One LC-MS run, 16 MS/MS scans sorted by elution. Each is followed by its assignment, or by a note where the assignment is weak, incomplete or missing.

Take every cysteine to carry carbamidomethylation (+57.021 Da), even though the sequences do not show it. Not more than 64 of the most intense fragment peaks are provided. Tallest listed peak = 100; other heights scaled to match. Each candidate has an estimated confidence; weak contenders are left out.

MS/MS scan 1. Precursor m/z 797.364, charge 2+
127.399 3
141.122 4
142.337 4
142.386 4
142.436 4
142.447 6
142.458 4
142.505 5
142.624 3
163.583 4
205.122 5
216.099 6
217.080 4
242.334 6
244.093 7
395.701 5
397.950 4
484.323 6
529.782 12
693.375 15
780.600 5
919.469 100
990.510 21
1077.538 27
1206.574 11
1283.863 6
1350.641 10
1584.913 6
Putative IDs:
- NEGSESAPEGQAQQR(+6.02) [very likely, 90%]
Modifications: a heavy SILAC label on R15; Formula: C55[13C]6H98N22O28; Calculated monoisotopic mass: 1592.7122 Da; Source protein: Y-box-binding protein 1 (YBX1, P67809); Observed mass: 1592.713 Da
Assigned peaks: a(2) (216.099), int(SE) (217.080), b(2) (244.093), y(6) (693.375), y(8) (919.469), y(9) (990.510), y(10) (1077.538), y(11) (1206.574), y(13) (1350.641)

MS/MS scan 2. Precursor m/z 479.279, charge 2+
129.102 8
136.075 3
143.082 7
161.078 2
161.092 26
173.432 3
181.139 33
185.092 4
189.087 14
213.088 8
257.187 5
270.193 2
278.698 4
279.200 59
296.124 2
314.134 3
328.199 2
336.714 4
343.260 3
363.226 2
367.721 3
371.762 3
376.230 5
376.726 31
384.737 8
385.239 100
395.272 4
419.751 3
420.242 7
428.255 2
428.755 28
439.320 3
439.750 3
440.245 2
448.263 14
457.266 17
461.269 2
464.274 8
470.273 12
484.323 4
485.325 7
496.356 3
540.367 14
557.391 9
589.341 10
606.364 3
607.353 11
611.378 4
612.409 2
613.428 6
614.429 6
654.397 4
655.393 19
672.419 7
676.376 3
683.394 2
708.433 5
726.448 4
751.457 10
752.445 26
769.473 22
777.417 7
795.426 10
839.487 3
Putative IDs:
- TSPDTLR(+6.02)R(+6.02) [near certain, 99%]
Modifications: a heavy SILAC label on R7 and a heavy SILAC label on R8; Formula: C26[13C]12H68N14O14; Calculated monoisotopic mass: 956.5442 Da; Source protein: Serine/arginine-rich splicing factor 2 (SRSF2, Q01130); Observed mass: 956.543 Da
Assigned peaks: a(2) (161.092), y(1) (181.139), int(SP) (185.092), b(2) (189.087), int(PD) (213.088), y(4)-18^2 (270.193), y(4)^2 (279.200), int(PDT-18) (296.124), int(PDT) (314.134), y(5)-17^2 (328.199), y(5)^2 (336.714), y(2) (343.260), y(6)-17^2 (376.726), y(6)^2 (385.239), y(7)-18^2 (419.751), y(7)-17^2 (420.242), y(7)^2 (428.755), y(3)-17 (439.320), p-18^2 (470.273), y(4)-17 (540.367), y(4) (557.391), int(PDTLR(+6.02)) (589.341), y(5)-17 (655.393), y(5) (672.419), y(6)-18 (751.457), y(6)-17 (752.445), y(6) (769.473), b(7) (777.417)

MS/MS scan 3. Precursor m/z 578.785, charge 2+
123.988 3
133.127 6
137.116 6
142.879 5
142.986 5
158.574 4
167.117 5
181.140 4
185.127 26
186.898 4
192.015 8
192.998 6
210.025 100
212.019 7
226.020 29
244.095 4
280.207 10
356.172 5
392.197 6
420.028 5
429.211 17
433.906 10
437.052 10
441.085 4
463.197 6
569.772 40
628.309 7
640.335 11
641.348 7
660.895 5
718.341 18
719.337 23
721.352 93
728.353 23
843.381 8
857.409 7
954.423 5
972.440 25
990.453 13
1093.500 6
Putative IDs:
- R(+10.01)FDAQTGADR(+10.01) [near certain, 99%]
Modifications: a heavy SILAC label on R1 and a heavy SILAC label on R10; Formula: C34[13C]12H73N9[15N]8O17; Calculated monoisotopic mass: 1155.5536 Da; Source protein: 26S proteasome regulatory subunit 6B (PSMC4, P43686); Observed mass: 1155.555 Da
Assigned peaks: y(1)-18 (167.117), y(1) (185.127), b(6)-18^2 (356.172), b(3) (429.211), p-18^2 (569.772), b(5) (628.309), y(7) (728.353), y(8) (843.381), b(8) (857.409), b(9)-18 (954.423), b(9) (972.440), y(9) (990.453)

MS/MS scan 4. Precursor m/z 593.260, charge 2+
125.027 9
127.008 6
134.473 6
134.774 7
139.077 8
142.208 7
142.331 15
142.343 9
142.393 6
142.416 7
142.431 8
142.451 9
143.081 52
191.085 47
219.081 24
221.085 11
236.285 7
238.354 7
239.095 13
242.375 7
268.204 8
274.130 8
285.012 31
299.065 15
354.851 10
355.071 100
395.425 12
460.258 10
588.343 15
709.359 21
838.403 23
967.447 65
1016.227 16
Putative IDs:
- SMEEDPQTSR(+6.02) [likely, 70%]
- none of these [long shot, 30%]
Observed mass: 1184.505 Da
Assigned peaks: a(2) (191.085), b(2) (219.081), y(6) (709.359), y(7) (838.403), y(8) (967.447)

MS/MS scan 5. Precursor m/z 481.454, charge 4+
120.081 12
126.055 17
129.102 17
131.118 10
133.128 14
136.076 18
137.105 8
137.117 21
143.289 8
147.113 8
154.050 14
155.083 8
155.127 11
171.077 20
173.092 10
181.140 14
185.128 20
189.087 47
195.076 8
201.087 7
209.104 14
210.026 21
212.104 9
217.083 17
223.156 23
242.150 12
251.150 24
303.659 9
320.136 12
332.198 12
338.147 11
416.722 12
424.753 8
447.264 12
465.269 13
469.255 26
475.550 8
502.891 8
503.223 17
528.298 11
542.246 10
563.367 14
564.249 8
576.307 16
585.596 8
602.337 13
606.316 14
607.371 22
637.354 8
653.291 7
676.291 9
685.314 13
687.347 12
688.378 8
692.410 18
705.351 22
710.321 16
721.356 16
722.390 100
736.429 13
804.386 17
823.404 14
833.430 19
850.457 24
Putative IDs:
- SEEAHAEDSVM(+15.99)DHHFR(+10.01) [likely, 75%]
- none of these [long shot, 25%]
Observed mass: 1921.787 Da
Assigned peaks: Imm-F (120.081), y(1) (185.128), a(2) (189.087), b(2) (217.083), y(4)^2 (303.659), y(2) (332.198), y(3) (469.255), y(12)^3 (502.891), y(4) (606.316), y(11)-18^2 (676.291), y(6)-64 (804.386)

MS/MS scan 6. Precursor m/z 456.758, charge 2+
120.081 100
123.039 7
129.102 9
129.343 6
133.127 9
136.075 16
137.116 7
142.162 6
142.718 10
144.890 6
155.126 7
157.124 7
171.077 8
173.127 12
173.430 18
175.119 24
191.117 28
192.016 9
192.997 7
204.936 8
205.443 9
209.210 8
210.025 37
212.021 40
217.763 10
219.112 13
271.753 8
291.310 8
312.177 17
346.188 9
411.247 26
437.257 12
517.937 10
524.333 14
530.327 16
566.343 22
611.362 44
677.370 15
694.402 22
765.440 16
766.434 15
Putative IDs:
- FAQSTNLK(+4.03) [likely, 65%]
- none of these [long shot, 35%]
Observed mass: 911.501 Da
Assigned peaks: Imm-F (120.081), y(1)-18 (133.127), a(2) (191.117), b(2) (219.112), y(5) (566.343), y(6)-17 (677.370), y(6) (694.402), y(7) (765.440)

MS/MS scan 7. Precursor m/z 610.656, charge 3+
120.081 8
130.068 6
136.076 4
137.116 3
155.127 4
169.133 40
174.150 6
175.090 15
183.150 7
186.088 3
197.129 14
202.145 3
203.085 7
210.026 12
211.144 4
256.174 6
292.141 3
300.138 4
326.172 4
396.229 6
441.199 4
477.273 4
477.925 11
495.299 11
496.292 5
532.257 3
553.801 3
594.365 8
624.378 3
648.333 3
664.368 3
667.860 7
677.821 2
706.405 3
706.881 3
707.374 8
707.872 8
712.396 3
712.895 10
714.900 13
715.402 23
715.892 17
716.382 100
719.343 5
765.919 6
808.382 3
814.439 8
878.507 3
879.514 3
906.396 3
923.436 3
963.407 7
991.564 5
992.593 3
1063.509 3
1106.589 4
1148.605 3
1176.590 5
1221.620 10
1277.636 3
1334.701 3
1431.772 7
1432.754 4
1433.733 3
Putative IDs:
- MAPVPLDDSNR(+10.01)PASLTK(+8.01) [near certain, 99%]
Modifications: a heavy SILAC label on R11 and a heavy SILAC label on K17; Formula: C65[13C]12H130N16[15N]6O26S; Calculated monoisotopic mass: 1828.9472 Da; Source protein: Bcl-2-associated transcription factor 1 (BCLAF1, Q9NYF8); Observed mass: 1828.946 Da
Assigned peaks: y(1)-18 (137.116), y(1) (155.127), int(PV-28) (169.133), a(2) (175.090), int(PL-28) (183.150), int(PV) (197.129), b(2) (203.085), int(PL) (211.144), y(2) (256.174), b(3) (300.138), int(PLD) (326.172), int(PLDD) (441.199), y(9)^2 (496.292), y(10)^2 (553.801), y(6) (624.378), y(12)^2 (667.860), y(13)-18^2 (707.374), y(13)-17^2 (707.872), y(13)^2 (716.382), y(14)^2 (765.919), y(15)^2 (814.439), y(9) (991.564), y(10) (1106.589), y(11) (1221.620), y(12) (1334.701), y(13) (1431.772)

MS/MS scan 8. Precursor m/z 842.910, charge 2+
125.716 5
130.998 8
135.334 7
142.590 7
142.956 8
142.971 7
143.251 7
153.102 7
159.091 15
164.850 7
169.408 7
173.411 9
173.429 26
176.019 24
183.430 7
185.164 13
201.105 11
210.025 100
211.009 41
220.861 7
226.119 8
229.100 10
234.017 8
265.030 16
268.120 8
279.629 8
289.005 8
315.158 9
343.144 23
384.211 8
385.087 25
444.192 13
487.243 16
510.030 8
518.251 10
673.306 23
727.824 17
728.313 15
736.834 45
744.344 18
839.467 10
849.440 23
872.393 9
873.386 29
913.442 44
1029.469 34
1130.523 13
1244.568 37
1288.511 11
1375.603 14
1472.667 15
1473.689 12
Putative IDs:
- VLPMNTGVEAGETACK(+8.01) [near certain, 99%]
Modifications: a heavy SILAC label on K16; Formula: C63[13C]6H117N17[15N]2O25S2; Calculated monoisotopic mass: 1683.8051 Da; Source protein: Ornithine aminotransferase, mitochondrial (OAT, P04181); Observed mass: 1683.805 Da
Assigned peaks: a(2) (185.164), y(2) (315.158), int(PMN) (343.144), int(PMNT) (444.192), y(4) (487.243), y(6) (673.306), y(14)-18^2 (727.824), y(14)^2 (736.834), y(7) (744.344), y(8) (873.386), y(10) (1029.469), y(11) (1130.523), y(12) (1244.568), y(13) (1375.603), y(14) (1472.667)

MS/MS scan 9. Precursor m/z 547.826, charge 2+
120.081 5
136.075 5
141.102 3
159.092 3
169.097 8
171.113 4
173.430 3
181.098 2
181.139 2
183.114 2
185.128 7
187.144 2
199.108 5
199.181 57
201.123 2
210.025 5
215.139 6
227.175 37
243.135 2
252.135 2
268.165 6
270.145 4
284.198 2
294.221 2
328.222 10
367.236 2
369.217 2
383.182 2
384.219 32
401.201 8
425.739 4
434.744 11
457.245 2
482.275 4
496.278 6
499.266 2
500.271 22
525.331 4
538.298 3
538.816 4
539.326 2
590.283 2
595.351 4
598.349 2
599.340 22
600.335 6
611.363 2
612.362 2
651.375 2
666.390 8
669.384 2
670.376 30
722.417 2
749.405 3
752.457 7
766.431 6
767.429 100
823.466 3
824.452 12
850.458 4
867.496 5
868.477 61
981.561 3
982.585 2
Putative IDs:
- LITPAVVSER(+10.01) [near certain, 99%]
Modifications: a heavy SILAC label on R10; Formula: C42[13C]6H85N9[15N]4O15; Calculated monoisotopic mass: 1093.6371 Da; Source protein: Small ribosomal subunit protein eS25 (RPS25, P62851); Observed mass: 1093.637 Da
Assigned peaks: int(PA-28) (141.102), int(PA) (169.097), int(AV) (171.113), int(TP-18) (181.098), y(1) (185.128), int(IT-28) (187.144), int(TP) (199.108), a(2) (199.181), int(IT) (215.139), b(2) (227.175), int(TPA-18) (252.135), int(PAV) (268.165), int(TPA) (270.145), b(3) (328.222), int(PAVV) (367.236), y(7)^2 (384.219), y(3) (401.201), y(8)-18^2 (425.739), y(8)^2 (434.744), y(9)-18^2 (482.275), y(4) (500.271), p-18^2 (538.816), y(5) (599.340), y(6) (670.376), y(7) (767.429), y(8)-18 (850.458), y(8) (868.477), y(9) (981.561)

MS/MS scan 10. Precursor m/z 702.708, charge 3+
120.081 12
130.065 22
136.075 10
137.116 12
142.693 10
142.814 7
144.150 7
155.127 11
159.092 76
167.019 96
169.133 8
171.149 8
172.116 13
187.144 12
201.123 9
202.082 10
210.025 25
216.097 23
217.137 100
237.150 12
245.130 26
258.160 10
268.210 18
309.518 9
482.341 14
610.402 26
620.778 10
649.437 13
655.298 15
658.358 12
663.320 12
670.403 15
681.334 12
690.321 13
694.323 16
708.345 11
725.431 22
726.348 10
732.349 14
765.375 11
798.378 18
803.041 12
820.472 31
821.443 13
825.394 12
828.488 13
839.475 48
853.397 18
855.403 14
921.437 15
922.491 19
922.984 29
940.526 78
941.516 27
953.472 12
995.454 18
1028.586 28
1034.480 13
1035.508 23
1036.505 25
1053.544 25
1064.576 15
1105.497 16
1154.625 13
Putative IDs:
- MIQDGK(+8.01)GDVTITNDGATILK(+8.01) [very likely, 90%]
Modifications: a heavy SILAC label on K6 and a heavy SILAC label on K20; Formula: C76[13C]12H152N20[15N]4O32S; Calculated monoisotopic mass: 2105.1009 Da; Source protein: T-complex protein 1 subunit delta (CCT4, P50991); Observed mass: 2105.102 Da
Assigned peaks: y(1)-18 (137.116), y(1) (155.127), a(2) (217.137), b(2) (245.130), y(2) (268.210), y(4) (482.341), y(6) (610.402), y(7) (725.431), y(8) (839.475), b(8) (853.397), y(9)-18 (922.491), y(18)-17^2 (922.984), y(9) (940.526), b(10)-18 (1035.508), b(10)-17 (1036.505)

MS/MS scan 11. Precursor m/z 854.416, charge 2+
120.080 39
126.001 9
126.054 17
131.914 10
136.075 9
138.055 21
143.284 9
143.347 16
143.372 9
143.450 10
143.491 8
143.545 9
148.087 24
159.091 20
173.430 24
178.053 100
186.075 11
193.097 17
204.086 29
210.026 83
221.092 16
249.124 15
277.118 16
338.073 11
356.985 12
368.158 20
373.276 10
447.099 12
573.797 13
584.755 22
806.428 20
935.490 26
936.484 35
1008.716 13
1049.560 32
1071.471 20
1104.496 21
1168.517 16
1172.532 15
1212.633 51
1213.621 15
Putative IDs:
- GYFEYIEENK(+4.03)YSR(+6.02) [long shot, 30%]
- none of these [likely, 70%]
Observed mass: 1706.817 Da
Assigned peaks: Imm-F (120.080), Imm-Y (136.075), a(2) (193.097), b(2) (221.092), b(3) (368.158), y(6) (806.428), y(7) (935.490)

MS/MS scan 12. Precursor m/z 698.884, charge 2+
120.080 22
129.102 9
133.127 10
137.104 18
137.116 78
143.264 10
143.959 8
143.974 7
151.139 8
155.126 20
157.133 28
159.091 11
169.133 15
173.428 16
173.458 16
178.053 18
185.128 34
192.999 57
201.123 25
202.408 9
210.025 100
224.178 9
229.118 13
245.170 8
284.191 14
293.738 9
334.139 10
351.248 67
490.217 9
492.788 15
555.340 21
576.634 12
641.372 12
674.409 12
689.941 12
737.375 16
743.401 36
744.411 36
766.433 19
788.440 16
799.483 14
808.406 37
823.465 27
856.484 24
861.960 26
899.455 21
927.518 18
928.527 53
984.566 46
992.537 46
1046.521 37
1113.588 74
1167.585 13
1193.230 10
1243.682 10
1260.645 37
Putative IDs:
- K(+8.01)FGEAIGMGFPVK(+8.01) [near certain, 99%]
Modifications: a heavy SILAC label on K1 and a heavy SILAC label on K13; Formula: C53[13C]12H101N11[15N]4O16S; Calculated monoisotopic mass: 1395.7555 Da; Source protein: General transcription factor II-I (GTF2I, P78347); Observed mass: 1395.753 Da
Assigned peaks: Imm-F (120.080), y(1)-18 (137.116), y(1) (155.126), int(FGE) (334.139), y(3) (351.248), y(5) (555.340), y(7) (743.401), y(8) (856.484), b(9) (899.455), y(9) (927.518), b(10) (1046.521), y(11) (1113.588), y(12) (1260.645)

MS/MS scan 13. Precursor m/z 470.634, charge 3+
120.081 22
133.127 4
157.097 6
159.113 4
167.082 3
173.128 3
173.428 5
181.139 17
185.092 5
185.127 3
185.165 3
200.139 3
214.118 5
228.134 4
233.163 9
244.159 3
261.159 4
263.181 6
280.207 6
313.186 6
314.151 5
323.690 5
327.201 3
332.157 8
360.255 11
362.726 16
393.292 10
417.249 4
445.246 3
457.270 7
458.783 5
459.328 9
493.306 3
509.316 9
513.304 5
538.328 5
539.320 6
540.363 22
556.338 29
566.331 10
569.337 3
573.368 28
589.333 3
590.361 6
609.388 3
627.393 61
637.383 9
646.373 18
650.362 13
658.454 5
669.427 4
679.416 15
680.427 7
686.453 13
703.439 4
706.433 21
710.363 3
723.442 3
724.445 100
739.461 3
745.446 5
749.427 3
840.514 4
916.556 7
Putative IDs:
- K(+4.03)QVVNIPSFIVR(+6.02) [near certain, 99%]
Modifications: a SILAC label on K1 and a heavy SILAC label on R12; Formula: C59[13C]6H106[2H]4N18O16; Calculated monoisotopic mass: 1408.8800 Da; Source protein: Small ribosomal subunit protein uS4 (RPS9, P46781); Observed mass: 1408.880 Da
Assigned peaks: Imm-F (120.081), int(PS-28) (157.097), int(PS-18) (167.082), y(1) (181.139), int(PS) (185.092), int(QV-28) (200.139), int(VN) (214.118), int(QV) (228.134), int(FI-28) (233.163), b(2)-17 (244.159), int(FI) (261.159), y(2)-17 (263.181), y(2) (280.207), int(VVN) (313.186), int(QVV) (327.201), b(3) (360.255), y(6)^2 (362.726), y(3) (393.292), int(IPSF) (445.246), b(4) (459.328), y(4) (540.363), b(5)-17 (556.338), b(5) (573.368), y(5)-18 (609.388), y(5) (627.393), a(6) (658.454), b(6)-17 (669.427), b(6) (686.453), y(6)-18 (706.433), y(6) (724.445)

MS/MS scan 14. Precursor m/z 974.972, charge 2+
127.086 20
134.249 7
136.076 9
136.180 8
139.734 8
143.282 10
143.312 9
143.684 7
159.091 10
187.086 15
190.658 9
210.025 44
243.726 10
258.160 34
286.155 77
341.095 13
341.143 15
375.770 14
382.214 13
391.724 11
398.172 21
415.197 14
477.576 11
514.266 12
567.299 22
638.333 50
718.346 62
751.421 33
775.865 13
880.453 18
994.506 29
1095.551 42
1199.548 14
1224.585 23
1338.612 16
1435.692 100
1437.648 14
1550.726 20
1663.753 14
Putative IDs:
- VWLDPNETNEIANANSR(+6.02) [near certain, 99%]
Modifications: a heavy SILAC label on R17; Formula: C76[13C]6H127N25O30; Calculated monoisotopic mass: 1947.9382 Da; Source protein: Large ribosomal subunit protein eL19 (RPL19, P84098); Observed mass: 1947.929 Da
Assigned peaks: Imm-W (159.091), a(2) (258.160), b(2) (286.155), y(3) (382.214), int(WLD) (415.197), b(4) (514.266), y(5) (567.299), y(6) (638.333), y(13)^2 (718.346), y(7) (751.421), y(14)^2 (775.865), y(8) (880.453), y(9) (994.506), y(10) (1095.551), y(11) (1224.585), y(12) (1338.612), y(13) (1435.692), y(14) (1550.726), b(15)-18 (1663.753)

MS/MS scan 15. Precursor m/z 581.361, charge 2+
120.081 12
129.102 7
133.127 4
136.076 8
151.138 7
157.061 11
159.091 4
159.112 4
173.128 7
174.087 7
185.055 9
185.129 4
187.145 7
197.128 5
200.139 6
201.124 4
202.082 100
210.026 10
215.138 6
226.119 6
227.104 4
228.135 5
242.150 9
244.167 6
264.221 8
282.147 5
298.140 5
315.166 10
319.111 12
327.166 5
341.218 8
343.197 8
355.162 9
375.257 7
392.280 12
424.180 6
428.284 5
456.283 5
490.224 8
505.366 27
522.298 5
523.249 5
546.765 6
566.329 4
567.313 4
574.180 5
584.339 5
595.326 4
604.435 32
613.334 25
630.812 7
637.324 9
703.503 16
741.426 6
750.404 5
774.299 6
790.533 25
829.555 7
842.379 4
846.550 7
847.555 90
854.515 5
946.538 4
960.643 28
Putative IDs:
- SNLGSVVLQLK(+4.03) [near certain, 99%]
Modifications: a SILAC label on K11; Formula: C51H88[2H]4N14O16; Calculated monoisotopic mass: 1160.7067 Da; Source protein: ATP-dependent RNA helicase DHX15 (DHX15, O43143); Observed mass: 1160.707 Da
Assigned peaks: y(1)-18 (133.127), y(1) (151.138), a(2) (174.087), b(2)-17 (185.055), int(NL-28) (200.139), b(2) (202.082), int(NL) (228.135), int(LQ) (242.150), y(2) (264.221), b(3)-17 (298.140), b(3) (315.166), int(VLQ) (341.218), int(GSVV) (343.197), b(4)-17 (355.162), y(3)-17 (375.257), y(3) (392.280), y(4) (505.366), y(5) (604.435), y(6) (703.503), y(7) (790.533), y(8)-18 (829.555), y(8) (847.555), y(9) (960.643)

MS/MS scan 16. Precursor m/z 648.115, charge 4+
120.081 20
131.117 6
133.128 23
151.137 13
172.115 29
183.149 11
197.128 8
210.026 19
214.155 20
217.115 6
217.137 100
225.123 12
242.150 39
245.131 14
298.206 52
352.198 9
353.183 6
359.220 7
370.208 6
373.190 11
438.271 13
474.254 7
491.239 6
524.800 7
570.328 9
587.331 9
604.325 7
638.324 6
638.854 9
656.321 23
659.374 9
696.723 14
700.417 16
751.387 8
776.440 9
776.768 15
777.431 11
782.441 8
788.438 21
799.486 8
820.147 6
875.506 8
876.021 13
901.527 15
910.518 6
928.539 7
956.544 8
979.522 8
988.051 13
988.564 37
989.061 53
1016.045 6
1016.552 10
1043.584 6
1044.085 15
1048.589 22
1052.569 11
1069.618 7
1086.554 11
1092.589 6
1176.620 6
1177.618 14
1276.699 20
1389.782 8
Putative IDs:
- MLQIQPEK(+4.03)DIIVEFIK(+4.03)NEDFK(+4.03) [near certain, 99%]
Modifications: a SILAC label on K8, a SILAC label on K16 and a SILAC label on K21; Formula: C118H177[2H]12N27O35S; Calculated monoisotopic mass: 2588.4313 Da; Source protein: Pre-mRNA-splicing factor 38A (PRPF38A, Q8NAV1); Observed mass: 2588.431 Da
Assigned peaks: Imm-F (120.081), y(1)-18 (133.128), y(1) (151.137), int(LQ-28) (214.155), a(2) (217.137), int(LQ) (242.150), b(2) (245.131), y(2) (298.206), int(PEK(+4.03)) (359.220), int(QIQ) (370.208), b(3) (373.190), int(K(+4.03)NED) (491.239), y(8)^2 (524.800), int(PEK(+4.03)DI) (587.331), y(10)^2 (638.854), y(5) (656.321), y(16)^3 (659.374), int(PEK(+4.03)DII) (700.417), y(19)^3 (782.441), y(6) (788.438), y(14)^2 (875.506), y(7) (901.527), y(16)^2 (988.564), y(16)^2 isotope (989.061), y(17)-18^2 (1043.584), y(17)-17^2 (1044.085), y(8) (1048.589), y(9) (1177.618), y(10) (1276.699), y(11) (1389.782)

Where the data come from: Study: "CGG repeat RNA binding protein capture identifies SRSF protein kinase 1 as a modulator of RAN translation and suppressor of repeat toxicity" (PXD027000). Derived from Homo sapiens. Experimental condition: strain: HEK293T; material: cells; extract: FLAG pull-down of PP7-tagged RNA. Digested with trypsin. The spectra come from Orbitrap Fusion, and fragmentation was by HCD.